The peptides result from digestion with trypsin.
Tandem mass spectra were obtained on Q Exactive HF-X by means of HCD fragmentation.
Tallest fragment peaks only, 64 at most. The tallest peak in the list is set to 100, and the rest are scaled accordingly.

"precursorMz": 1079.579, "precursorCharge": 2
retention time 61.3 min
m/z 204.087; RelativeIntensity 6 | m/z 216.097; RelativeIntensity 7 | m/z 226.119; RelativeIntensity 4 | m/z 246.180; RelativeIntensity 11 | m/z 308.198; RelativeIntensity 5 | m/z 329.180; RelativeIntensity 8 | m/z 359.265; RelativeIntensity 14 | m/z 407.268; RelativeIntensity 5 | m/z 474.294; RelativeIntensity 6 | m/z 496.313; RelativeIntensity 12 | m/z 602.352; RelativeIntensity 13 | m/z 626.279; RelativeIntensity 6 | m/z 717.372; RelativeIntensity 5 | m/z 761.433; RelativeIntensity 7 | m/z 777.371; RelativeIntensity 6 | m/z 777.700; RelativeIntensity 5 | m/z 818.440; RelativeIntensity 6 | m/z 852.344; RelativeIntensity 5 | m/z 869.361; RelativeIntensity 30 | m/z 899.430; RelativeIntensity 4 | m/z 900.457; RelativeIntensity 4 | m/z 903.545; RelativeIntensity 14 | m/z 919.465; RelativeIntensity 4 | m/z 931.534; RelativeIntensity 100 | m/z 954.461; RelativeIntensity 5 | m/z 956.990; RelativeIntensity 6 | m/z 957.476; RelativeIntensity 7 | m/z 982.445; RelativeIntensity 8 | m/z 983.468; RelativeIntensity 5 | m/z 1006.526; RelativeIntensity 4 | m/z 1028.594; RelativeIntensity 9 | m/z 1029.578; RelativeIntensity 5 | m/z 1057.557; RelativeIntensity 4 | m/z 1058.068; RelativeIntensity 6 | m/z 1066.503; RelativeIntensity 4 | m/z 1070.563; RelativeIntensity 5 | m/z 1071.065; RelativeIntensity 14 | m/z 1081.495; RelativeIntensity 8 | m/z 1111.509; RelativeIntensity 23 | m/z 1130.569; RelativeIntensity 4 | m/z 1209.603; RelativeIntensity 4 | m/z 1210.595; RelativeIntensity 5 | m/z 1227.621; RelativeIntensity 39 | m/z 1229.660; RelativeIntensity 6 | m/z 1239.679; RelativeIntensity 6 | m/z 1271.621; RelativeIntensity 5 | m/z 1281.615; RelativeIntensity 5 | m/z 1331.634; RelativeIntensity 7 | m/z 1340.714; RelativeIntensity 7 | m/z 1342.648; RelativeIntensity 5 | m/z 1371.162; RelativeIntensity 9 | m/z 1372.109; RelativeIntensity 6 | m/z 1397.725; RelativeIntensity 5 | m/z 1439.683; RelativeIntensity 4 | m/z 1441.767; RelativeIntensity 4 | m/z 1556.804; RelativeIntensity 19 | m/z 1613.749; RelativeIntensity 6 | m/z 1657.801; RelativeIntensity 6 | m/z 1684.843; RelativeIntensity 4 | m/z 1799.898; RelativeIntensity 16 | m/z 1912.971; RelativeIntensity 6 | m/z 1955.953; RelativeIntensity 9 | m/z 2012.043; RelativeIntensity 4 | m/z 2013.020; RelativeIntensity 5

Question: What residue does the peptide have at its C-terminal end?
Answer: K = lysine.

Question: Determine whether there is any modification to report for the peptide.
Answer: No.

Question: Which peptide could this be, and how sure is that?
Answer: TNLYIRGLPPNTTDQDLVK (confidence 0.99)

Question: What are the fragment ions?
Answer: 246.180 (y2) | 359.265 (y3) | 474.294 (y4) | 602.352 (y5) | 717.372 (y6) | 919.465 (y8) | 1130.569 (y10) | 1227.621 (y11) | 1397.725 (y13) | 216.097 (b2) | 329.180 (b3) | 761.433 (b6) | 818.440 (b7) | 931.534 (b8) | 1028.594 (b9) | 1239.679 (b11) | 1340.714 (b12) | 1441.767 (b13) | 1556.804 (b14) | 1684.843 (b15) | 1799.898 (b16) | 900.457 (b16²⁺) | 1912.971 (b17) | 956.990 (b17²⁺) | 2012.043 (b18) | 1006.526 (b18²⁺) | 1209.603 (y11-H2O) | 1210.595 (y11-NH3) | 903.545 (a8) | 1070.563 (prec-H2O²⁺) | 1071.065 (prec-NH3²⁺) | 308.198 (int. LPP) | 626.279 (int. PPNTTD)

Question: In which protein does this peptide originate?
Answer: RNA-binding motif, single-stranded-interacting protein 1 (Rbms1, Q91W59), residues 62 to 80.